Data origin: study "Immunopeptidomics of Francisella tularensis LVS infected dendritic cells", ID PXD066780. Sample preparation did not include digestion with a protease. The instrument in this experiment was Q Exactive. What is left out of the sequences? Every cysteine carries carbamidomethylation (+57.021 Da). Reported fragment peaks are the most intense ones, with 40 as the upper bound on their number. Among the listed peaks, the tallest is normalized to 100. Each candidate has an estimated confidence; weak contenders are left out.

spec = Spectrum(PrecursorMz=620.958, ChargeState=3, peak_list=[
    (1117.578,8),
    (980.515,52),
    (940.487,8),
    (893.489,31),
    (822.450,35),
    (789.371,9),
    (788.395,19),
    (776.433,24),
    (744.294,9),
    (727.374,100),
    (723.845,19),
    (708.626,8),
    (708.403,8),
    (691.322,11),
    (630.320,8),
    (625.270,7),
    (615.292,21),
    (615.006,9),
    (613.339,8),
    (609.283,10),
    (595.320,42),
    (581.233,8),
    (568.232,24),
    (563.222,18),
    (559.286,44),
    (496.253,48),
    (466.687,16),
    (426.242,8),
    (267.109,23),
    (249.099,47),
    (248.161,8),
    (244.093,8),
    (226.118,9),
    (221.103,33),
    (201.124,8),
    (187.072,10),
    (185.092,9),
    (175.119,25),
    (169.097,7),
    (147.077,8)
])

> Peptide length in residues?
Number of residues: 16.

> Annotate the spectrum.
496.253: y4, 595.320: y5, 708.403: y6, 822.450: y7, 893.489: y8, 980.515: y9, 1117.578: y10, 559.286: y10²⁺, 267.109: b2, 581.233: b5, 744.294: b6, 789.371: y14-NH3²⁺, 249.099: b2-H2O, 563.222: b5-H2O, 568.232: b10-H2O²⁺, 625.270: b11-NH3²⁺, 615.292: prec-NH3³⁺, 187.072: int DA, 244.093: int QD

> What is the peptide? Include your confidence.
EHQDAYHSANLVFSRS
Confidence: 99%

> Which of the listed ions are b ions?
b2, b5 and b6.

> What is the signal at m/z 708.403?
Assignment for m/z 708.403: y6, i.e. the last 6 residues (LVFSRS), charge 1+.

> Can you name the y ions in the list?
y4, y5, y6, y7, y8, y9 and y10.